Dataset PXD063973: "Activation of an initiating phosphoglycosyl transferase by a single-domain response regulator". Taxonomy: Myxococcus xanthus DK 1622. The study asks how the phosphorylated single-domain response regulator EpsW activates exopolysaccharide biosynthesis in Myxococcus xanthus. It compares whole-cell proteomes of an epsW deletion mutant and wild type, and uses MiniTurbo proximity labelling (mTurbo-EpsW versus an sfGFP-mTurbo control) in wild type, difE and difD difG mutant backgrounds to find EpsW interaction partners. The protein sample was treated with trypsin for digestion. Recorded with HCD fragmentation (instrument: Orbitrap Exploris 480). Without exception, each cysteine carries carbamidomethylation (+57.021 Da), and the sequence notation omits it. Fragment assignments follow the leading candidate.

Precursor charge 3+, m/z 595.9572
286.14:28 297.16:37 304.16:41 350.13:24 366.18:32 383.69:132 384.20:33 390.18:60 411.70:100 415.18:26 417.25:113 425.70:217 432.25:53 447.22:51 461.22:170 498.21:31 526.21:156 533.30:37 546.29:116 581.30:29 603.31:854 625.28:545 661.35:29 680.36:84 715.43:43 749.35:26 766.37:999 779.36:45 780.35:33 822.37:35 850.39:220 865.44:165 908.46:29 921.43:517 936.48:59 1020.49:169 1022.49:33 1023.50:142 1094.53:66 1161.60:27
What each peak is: y2+ +ER at 304.16 | y3+ +L at 417.25 | y4+ +E at 546.29 | y5+ +G at 603.31 | y6+ +Y at 766.37 | y6++ at 383.69 | y7+ +V at 865.44 | y8+ +A at 936.48 | y11++ +PGA at 581.30 | b4+ at 526.21 | b5+ +V at 625.28 | b7++ +PG at 390.18 | b8+ +A at 850.39 | b8++ at 425.70 | b9+ +A at 921.43 | b9++ at 461.22 | b10+ +V at 1020.49 | y6-NH3+ at 749.35 | a4+ at 498.21 | internal PGAA at 297.16 | internal YGE at 350.13 | internal VEH at 366.18
Assignment: CVEHVPGAAVYGELER
P(correct): 99%
Modified residues: only the fixed ones | Elemental formula: C77H120N22O25S | Calculated mass: 1784.8516 Da | Precursor mass error: -1.0 ppm | Matched intensity: 84% | Bonds covered: 10 of 15 | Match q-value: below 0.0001 | Protein match: Polyketide synthase type I (MXAN_4529, Q1D3S6) | Taxon: Myxococcus xanthus